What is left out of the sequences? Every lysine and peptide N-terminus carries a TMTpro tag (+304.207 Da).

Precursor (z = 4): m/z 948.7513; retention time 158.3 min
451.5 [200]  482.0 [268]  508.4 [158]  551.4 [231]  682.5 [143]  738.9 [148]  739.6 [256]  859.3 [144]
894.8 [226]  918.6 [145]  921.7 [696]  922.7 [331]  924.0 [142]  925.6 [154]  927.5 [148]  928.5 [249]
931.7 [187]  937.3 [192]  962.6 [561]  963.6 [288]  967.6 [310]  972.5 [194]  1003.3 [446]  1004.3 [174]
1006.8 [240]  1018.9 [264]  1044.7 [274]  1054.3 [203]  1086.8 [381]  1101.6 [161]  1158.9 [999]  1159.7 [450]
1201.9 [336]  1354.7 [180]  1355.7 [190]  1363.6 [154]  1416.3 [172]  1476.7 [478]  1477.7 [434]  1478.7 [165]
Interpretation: YEFDIEFDIPITYPTTAPEIAVPELDGK
Est. probability: 0.90
PTMs: only the fixed ones
Elemental formula: C165[13C]14H269N31[15N]4O54
Precursor mass error: +0.8 ppm
Cleavages seen: 10 of 27
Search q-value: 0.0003
Protein match: Ubiquitin-fold modifier-conjugating enzyme 1 (UFC1, Q9Y3C8)
Position in protein: 78-105
Species: Homo sapiens
Precursor neutral mass: 3790.976 Da
Stretches of unproven order: Y1-D4, F7-D8, P10-T12, P14-V22, P23-D26
Peak labels: 451.5 = y1; 508.4 = y2; 962.6 = y6; 482.0 = y6(2+); 921.7 = y15(2+); 1003.3 = y16(2+); 1158.9 = y19(2+); 859.3 = b4; 972.5 = b5; 1101.6 = b6; 551.4 = b6(2+); 1363.6 = b8; 682.5 = b8(2+); 1476.7 = b9; 738.9 = b9(2+); 894.8 = b12(2+); 1044.7 = y7-NH3 or y17-H2O(2+); 963.6 = y6 isotope; 1477.7 = b9 isotope

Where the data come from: Sampled organism(s): Homo sapiens. Experimental condition: strain: HEK293T; material: cultured cells; extract: AHA-labelled newly synthesized proteins, streptavidin enrichment. Enzyme used for proteolysis: trypsin. Recorded with CID fragmentation (instrument: Orbitrap Fusion Lumos). Fragment masses are of low resolution, good to about 0.5 m/z.